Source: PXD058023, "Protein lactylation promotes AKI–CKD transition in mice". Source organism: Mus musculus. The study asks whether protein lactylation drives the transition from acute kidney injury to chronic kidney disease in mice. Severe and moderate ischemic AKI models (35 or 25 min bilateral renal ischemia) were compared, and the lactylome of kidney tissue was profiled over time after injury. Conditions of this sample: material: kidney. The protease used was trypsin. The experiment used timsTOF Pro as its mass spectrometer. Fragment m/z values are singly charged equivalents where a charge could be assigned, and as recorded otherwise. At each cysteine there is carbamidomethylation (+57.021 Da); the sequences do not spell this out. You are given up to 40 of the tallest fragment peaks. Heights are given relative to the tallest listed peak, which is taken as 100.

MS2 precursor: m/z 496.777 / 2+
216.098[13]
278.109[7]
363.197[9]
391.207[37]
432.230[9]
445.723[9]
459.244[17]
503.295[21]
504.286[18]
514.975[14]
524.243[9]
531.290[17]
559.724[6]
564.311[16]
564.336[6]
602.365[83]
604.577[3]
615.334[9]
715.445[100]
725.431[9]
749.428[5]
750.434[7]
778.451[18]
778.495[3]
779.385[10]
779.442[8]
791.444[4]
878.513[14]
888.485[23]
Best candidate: NYIVNK[+86.0368]R
Probability: 90%
Chemical formula: C44H73N13O13; Calculated monoisotopic mass: 991.5451 Da; Observed mass: 991.539 Da
Fragment matches: {"715.445": "y5", "602.365": "y4", "503.295": "y3", "878.513": "y6"}